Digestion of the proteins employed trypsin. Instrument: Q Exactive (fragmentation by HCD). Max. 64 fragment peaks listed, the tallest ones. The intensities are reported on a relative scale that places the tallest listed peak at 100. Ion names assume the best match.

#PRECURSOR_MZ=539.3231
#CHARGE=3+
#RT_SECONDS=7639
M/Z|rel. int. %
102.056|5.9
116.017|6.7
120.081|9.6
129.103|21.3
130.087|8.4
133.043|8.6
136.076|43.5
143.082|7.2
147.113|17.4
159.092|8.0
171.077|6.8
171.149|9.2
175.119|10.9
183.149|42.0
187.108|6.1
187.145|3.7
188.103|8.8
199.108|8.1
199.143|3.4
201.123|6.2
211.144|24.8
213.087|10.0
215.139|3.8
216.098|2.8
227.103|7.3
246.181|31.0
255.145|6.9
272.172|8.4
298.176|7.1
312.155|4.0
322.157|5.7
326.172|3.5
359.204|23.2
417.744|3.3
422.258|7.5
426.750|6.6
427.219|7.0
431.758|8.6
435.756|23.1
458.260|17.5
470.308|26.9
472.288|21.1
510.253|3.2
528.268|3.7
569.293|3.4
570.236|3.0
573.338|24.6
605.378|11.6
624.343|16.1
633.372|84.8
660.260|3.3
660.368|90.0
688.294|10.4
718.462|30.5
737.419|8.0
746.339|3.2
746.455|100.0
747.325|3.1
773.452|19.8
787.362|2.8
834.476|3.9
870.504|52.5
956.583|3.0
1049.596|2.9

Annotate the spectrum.
y1 = 175.119, y2 = 272.172, y3 = 359.204, y4 = 472.288, y5 = 573.338, y6 = 660.368, y7 = 773.452, y8 = 870.504, y8 2+ = 435.756, b4 = 470.308, b5 = 633.372, b6 = 746.455, b7 2+ = 422.258, y2-NH3 = 255.145, y8-H2O 2+ = 426.750, a5 = 605.378, a6 = 718.462, internal-LP-CO = 183.149, internal-IT-CO = 187.145, internal-TV = 201.123, internal-LP = 211.144, internal-IT = 215.139, internal-PLS = 298.176, immonium Y = 136.076

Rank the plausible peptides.
1) RITVYLPLSTISPR: 99%